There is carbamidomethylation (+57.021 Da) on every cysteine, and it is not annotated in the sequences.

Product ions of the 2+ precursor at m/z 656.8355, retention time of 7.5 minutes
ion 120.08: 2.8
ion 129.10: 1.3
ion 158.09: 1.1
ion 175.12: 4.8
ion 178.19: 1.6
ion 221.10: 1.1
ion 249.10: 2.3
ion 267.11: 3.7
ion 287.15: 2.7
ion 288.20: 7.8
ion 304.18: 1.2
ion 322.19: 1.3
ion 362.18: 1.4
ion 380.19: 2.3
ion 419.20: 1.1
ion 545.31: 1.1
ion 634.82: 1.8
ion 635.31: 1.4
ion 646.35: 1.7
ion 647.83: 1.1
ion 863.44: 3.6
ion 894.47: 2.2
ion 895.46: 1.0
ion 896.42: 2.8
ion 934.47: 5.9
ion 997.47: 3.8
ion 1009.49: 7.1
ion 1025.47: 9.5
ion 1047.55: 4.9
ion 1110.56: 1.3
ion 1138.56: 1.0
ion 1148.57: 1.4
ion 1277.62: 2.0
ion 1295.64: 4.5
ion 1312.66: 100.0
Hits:
  FRDTFTQELR 99%
Calculated monoisotopic mass: 1311.6571 Da
Share of listed intensity explained: 79%
Bond coverage: 7 of 9
Measured neutral mass: 1311.656 Da
Residues the ladder does not order: F1-R2, T4-F5
Peak annotations:
  120.08 immonium F
  158.09 y1-NH3
  175.12 y1
  287.15 b2-NH3
  288.20 y2
  304.18 b2
  419.20 b3
  545.31 y4
  646.35 y5
  647.83 p-H2O++
  894.47 y7
  896.42 b7
  997.47 a8
  1009.49 y8
  1025.47 b8
  1110.56 a9
  1138.56 b9
  1148.57 y9-NH3
  1312.66 p

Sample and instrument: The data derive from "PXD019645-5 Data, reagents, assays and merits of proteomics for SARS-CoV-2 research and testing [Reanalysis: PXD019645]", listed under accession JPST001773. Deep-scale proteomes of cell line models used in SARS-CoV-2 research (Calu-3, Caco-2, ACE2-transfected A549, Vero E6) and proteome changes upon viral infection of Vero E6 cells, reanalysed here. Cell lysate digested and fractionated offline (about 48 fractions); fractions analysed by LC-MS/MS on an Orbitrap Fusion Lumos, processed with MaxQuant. Protease for the digest: trypsin. Spectra from Orbitrap Fusion Lumos.